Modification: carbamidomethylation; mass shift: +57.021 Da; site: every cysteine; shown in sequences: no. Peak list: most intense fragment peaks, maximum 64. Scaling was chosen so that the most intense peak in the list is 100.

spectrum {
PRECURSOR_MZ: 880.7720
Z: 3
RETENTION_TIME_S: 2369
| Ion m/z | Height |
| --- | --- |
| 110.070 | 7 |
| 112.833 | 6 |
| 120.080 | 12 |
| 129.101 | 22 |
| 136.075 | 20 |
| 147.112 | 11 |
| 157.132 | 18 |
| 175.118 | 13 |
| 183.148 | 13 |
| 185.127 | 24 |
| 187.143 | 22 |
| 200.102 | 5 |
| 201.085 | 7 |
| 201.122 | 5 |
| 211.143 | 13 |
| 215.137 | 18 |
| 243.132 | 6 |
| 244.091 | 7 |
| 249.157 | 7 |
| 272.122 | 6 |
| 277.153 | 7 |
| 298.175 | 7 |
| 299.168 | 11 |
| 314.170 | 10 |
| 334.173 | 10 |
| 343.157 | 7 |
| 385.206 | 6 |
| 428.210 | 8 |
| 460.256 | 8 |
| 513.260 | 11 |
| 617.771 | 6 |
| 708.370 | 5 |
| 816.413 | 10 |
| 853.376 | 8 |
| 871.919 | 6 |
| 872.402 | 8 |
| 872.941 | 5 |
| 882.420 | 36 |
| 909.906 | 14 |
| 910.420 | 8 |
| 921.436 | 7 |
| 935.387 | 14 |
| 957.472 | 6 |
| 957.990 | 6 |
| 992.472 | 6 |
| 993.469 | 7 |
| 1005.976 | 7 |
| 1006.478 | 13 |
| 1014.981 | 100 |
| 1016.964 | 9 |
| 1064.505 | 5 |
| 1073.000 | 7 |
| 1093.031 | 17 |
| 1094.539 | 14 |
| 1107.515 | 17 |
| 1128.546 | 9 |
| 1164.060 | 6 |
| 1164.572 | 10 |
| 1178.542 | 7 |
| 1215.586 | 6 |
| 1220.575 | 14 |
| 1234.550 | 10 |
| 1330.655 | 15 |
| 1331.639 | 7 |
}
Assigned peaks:
y1: 175.118
y3: 460.256
y7: 935.387
y10: 1234.550
y10²⁺: 617.771
y15²⁺: 853.376
y16²⁺: 909.906
y18²⁺: 1014.981
y19²⁺: 1064.505
y20²⁺: 1093.031
y21²⁺: 1128.546
y22²⁺: 1164.060
b2: 185.127
b3: 314.170
b4: 385.206
b6: 513.260
y17-H2O²⁺: 957.472
y18-H2O²⁺: 1005.976
y18-NH3²⁺: 1006.478
a2: 157.132
internal PI-CO: 183.148
internal AAG: 200.102
internal EA: 201.085
internal PI: 211.143
internal LE-CO: 215.137
internal LE: 243.132
internal EAA: 272.122
Leading candidate: ALEAAGVPIIGTTPDAIDCAEDRER
Assignment confidence: confident
Monoisotopic mass: 2639.2861 Da
Explained intensity: 50%
Bond coverage: 12 of 24
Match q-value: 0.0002
Measured neutral mass: 2639.294 Da
Stretches of unproven order: A1-L2, P8-I9, G11-D15, A16-D18, C19-D22, R23-E24
Another precursor seems to contribute: LANELLDAMNNTGASVK (2+, m/z 880.95): y1 147.112, b3 299.168, b4 428.210, y9 921.436, y10 992.472

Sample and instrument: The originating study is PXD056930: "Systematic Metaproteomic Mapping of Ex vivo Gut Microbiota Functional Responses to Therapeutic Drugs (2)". Experimental condition: organism: human gut metagenome; material: feces (ex vivo cultured gut microbiota). Enzymatic digestion was performed using trypsin. The instrument was Orbitrap Exploris 480, and the fragmentation method was HCD.